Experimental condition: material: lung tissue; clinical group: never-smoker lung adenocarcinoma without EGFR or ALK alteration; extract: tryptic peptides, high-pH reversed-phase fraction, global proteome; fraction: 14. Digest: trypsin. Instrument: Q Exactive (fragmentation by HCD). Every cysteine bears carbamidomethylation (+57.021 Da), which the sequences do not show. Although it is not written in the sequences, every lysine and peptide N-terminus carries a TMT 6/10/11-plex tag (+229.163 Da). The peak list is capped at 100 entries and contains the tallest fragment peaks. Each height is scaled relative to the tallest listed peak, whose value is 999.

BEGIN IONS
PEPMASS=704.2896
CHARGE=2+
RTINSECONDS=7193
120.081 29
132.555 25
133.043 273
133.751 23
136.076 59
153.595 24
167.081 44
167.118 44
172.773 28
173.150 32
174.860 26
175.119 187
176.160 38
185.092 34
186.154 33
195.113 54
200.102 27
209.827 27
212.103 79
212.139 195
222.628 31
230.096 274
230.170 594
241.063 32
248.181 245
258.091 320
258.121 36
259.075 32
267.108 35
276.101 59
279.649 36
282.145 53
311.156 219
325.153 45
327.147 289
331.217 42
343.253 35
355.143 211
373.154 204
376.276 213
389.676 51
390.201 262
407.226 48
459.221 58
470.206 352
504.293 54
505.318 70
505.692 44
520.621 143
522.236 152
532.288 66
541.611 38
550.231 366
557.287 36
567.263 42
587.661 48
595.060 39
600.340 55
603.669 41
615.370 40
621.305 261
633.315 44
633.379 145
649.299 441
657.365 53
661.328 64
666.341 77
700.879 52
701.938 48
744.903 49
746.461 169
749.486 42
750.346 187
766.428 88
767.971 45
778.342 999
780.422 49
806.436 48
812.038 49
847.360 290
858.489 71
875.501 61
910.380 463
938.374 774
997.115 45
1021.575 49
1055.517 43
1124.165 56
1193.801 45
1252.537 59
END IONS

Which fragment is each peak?
y2 +CP (276.101), y3 +P (373.154), y4 +P (470.206), b1 +C (390.201), b2 +C (550.231), b3 +V (649.299), b4 +E (778.342), b5 +C (938.374), y2-H2O (258.091), y3-H2O (355.143), a2 (522.236), a3 (621.305), a4 (750.346), a5 (910.380), C(cam) immonium (133.043), whole tag (230.170)

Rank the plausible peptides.
CCVECPPCP (99%)

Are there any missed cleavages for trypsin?
The peptide contains none.